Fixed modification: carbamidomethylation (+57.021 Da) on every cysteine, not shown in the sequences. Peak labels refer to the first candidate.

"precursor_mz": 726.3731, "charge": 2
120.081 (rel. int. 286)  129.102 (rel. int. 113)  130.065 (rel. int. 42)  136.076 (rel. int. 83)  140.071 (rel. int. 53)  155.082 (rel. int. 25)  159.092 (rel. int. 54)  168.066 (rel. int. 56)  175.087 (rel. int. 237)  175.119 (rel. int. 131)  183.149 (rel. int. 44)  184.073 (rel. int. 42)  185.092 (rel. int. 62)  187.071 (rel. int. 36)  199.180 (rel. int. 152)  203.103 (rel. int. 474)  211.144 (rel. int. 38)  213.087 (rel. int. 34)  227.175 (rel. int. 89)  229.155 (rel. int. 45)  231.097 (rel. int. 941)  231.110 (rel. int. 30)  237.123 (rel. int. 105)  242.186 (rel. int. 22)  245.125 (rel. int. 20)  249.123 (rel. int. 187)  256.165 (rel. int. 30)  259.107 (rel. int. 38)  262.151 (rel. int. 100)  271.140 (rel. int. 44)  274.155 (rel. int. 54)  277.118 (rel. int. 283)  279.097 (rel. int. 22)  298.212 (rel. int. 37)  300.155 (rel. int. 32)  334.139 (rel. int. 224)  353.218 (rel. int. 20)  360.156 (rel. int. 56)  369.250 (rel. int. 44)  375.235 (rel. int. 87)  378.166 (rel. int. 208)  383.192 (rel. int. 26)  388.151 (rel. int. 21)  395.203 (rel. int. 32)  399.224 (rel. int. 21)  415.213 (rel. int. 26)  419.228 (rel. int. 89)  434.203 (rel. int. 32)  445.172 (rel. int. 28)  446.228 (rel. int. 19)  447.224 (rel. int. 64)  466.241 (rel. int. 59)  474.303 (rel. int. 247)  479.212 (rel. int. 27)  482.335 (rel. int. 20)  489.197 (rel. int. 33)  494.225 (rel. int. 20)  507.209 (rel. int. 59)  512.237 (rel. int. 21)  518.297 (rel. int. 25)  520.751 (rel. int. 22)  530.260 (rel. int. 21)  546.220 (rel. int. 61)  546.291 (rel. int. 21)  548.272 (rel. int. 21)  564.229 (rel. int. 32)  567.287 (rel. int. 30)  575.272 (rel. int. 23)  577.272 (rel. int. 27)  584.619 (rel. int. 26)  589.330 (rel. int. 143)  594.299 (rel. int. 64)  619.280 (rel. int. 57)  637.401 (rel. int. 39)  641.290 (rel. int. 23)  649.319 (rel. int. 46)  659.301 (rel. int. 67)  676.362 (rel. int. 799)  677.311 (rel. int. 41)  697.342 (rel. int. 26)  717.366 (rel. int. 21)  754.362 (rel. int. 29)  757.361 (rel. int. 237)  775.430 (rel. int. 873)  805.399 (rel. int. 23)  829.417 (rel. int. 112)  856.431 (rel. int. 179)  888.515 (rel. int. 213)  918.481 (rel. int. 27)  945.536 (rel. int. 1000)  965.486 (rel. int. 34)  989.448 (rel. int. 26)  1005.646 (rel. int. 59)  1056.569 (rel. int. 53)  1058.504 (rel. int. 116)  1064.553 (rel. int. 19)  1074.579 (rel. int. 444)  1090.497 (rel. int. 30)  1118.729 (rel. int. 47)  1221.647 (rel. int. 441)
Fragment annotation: 175.119 = y1 +R, 262.151 = y2 +S, 375.235 = y3 +L, 474.303 = y4 +V, 589.330 = y5 +D, 676.362 = y6 +S, 775.430 = y7 +V, 888.515 = y8 +L, 945.536 = y9 +G, 1074.579 = y10 +E, 1221.647 = y11 +F, 231.097 = b2 +TE, 378.166 = b3 +F, 507.209 = b4 +E, 564.229 = b5 +G, 677.311 = b6 +L, 245.125 = y2-NH3, 1056.569 = y10-H2O, 213.087 = b2-H2O, 360.156 = b3-H2O, 489.197 = b4-H2O, 546.220 = b5-H2O, 659.301 = b6-H2O, 203.103 = a2, 479.212 = a4, 649.319 = a6, 717.366 = precursor-H2O++, 187.071 = internal EG, 249.123 = internal EF-CO, 259.107 = internal EF-H2O, 277.118 = internal EF, 300.155 = internal EGL, 334.139 = internal FEG, 399.224 = internal EGLV, 447.224 = internal FEGL, 120.081 = immonium F
Call: TEFEGLVSDVLSR
Probability: 99%
Next best: none
Modified residues: none; Elemental formula: C63H102N16O23; Error: +0.9 ppm; Bonds covered: 11 of 12; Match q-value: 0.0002; Protein match: Heat shock protein (A0A0F7SR66); Protein positions: 304-316; Organism: Phaffia rhodozyma; Measured neutral mass: 1450.732 Da

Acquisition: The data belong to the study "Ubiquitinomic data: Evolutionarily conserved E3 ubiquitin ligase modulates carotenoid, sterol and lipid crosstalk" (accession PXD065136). Derived from Phaffia rhodozyma. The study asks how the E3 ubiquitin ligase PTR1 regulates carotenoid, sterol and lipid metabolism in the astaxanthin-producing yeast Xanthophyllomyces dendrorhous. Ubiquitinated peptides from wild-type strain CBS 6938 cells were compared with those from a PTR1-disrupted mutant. Sample details: strain: CBS 6938; material: cells; time: 12 h culture; extract: K-ε-GG ubiquitin remnant peptide enrichment. The protease here was trypsin. Spectra were recorded on Q Exactive HF-X using HCD fragmentation.